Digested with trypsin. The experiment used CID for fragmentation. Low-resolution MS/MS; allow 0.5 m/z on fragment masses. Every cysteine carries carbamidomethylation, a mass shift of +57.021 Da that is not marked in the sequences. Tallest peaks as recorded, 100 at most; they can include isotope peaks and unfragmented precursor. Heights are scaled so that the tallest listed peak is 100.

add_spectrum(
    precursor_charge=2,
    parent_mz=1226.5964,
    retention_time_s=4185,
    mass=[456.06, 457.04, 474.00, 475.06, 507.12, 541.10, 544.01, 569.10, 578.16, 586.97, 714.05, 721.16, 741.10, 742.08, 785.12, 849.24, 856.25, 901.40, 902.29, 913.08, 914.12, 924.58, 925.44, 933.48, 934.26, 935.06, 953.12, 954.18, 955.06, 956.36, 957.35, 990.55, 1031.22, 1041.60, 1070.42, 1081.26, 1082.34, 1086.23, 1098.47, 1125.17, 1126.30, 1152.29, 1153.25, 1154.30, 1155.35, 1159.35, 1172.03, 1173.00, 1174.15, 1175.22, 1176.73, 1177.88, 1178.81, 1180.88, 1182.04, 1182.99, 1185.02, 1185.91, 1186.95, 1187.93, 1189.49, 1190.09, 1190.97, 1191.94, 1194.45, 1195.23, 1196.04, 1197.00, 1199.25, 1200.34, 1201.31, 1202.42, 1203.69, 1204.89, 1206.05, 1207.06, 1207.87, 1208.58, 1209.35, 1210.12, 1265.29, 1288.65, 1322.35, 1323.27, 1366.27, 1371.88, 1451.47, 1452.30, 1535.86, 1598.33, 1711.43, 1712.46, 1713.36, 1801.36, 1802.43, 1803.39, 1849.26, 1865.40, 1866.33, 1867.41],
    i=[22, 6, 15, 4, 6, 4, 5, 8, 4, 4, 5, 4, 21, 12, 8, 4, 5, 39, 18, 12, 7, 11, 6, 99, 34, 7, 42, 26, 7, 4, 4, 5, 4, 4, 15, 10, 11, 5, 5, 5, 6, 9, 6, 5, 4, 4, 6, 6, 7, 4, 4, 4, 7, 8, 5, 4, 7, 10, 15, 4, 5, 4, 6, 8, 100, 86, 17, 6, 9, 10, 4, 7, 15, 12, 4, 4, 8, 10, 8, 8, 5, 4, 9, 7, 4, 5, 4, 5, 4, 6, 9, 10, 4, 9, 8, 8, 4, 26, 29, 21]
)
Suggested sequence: (-17.03)-QFNTIPGLM(+15.99)EGLAKPDYATCVK, firm, 99%
Chemical formula: C109H170N26O34S2; Precursor error: -1.3 ppm; Share of listed intensity explained: 27%; Bonds covered: 9 of 21; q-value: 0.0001; Precursor neutral mass: 2451.178 Da; Stretches of unproven order: Q1-T4, P6-M9, G11-L12, P15-Y17, T19-K22
Marked peaks:
ion	m/z
y17(2+)	933.48
y8	953.12
y8 M+1	954.18
b4-H2O	456.06
y6 or b7	741.10
b4	474.00
y9	1081.26
y15 or b16	1711.43
y12	1322.35
y10	1152.29
b5-H2O	569.10
y12 M+1	1323.27
y4	507.12
y10 M+1	1153.25
y13 M+1	1452.30
y13	1451.47
b4 M+1	475.06
y5	578.16
a11	1159.35
b5	586.97